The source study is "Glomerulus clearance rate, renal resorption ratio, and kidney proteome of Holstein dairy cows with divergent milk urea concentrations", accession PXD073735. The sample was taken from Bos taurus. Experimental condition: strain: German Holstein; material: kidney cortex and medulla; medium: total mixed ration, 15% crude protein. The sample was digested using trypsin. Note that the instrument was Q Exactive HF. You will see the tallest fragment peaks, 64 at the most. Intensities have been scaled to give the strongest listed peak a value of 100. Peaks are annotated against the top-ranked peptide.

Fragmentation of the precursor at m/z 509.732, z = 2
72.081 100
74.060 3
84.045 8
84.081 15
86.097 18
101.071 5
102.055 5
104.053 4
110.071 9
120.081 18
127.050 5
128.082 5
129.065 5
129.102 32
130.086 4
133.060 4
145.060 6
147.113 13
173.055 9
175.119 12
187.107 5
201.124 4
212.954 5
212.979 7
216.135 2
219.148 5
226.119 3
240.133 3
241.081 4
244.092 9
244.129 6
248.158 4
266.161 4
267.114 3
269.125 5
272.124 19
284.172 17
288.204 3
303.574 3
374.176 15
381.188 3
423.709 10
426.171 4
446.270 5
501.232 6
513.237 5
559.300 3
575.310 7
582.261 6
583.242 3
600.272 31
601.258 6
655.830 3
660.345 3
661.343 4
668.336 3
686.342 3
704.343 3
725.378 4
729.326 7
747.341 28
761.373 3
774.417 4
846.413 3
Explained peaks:
147.113: y1 +K
284.172: y2 +H
513.237: y4 +ND
600.272: y5 +S
747.341: y6 +F
374.176: y6^2+
846.413: y7 +V
423.709: y7^2+
173.055: b2 +GD
272.124: b3 +V
129.102: y1-18
130.086: y1-17
266.161: y2-18
381.188: y3-18
582.261: y5-18
583.242: y5-17
729.326: y6-18
145.060: a2
244.129: a3
72.081: V immonium
84.081: K-17 immonium
110.071: H immonium
120.081: F immonium
Matches:
  GDVFSNDHK - confident
PTMs: none; Elemental formula: C43H63N13O16; Monoisotopic mass: 1017.4516 Da; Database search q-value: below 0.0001; Taxon: Bos taurus; Precursor neutral mass: 1017.449 Da; Residues whose order the peaks leave open: G1-D2, N6-D7